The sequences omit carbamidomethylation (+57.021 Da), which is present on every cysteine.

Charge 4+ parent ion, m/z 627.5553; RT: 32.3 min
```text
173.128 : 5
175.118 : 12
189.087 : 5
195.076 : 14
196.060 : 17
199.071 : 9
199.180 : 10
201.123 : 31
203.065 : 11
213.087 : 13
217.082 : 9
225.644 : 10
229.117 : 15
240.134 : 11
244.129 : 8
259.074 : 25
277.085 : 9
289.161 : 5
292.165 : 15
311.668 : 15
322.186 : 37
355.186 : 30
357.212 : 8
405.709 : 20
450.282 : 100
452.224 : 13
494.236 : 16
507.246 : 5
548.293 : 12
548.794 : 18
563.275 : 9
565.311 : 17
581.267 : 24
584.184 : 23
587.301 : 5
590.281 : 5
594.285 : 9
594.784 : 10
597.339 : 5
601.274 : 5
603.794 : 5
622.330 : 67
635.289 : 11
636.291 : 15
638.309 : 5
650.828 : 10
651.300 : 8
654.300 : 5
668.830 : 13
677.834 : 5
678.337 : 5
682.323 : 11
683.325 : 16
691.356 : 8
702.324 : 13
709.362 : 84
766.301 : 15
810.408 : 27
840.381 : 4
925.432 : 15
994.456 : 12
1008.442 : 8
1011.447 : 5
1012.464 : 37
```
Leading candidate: EM[Oxidation]YKTDLEKDIISDTSGDFRK (prob. 0.99)
Mods: oxidation on M2; Formula: C107H171N27O40S; Error: +0.9 ppm; Share of listed intensity explained: 66%; Neutral mass: 2506.192 Da; Residues the ladder does not order: E1-M2, Y3-D10, F19-K21
Annotation: 450.282 y3, 225.644 y3++, 565.311 y4, 622.330 y5, 311.668 y5++, 709.362 y6, 355.186 y6++, 810.408 y7, 405.709 y7++, 925.432 y8, 1012.464 y9, 563.275 y10++, 277.085 b2, 635.289 b10++, 691.356 y6-H2O, 994.456 y9-H2O, 668.830 y12-NH3++, 213.087 b2-CH4SO, 259.074 b2-H2O, 766.301 b6-H2O, 1008.442 b8-H2O, 683.325 b11-NH3++, 173.128 int IS-CO, 189.087 int TS, 199.071 int TD-H2O, 201.123 int IS, 203.065 int SD, 217.082 int TD, 229.117 int DL, 244.129 int KD, 292.165 int YK, 357.212 int KDI

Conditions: Origin (species): Homo sapiens. Conditions of this sample: material: lung tissue; clinical group: adjacent non-tumor lung; method: label-free LC-MS/MS, Q Exactive, basic reversed-phase fractionation; fraction: bRPLC fraction 11. Enzyme: trypsin. Tandem mass spectra were obtained by HCD.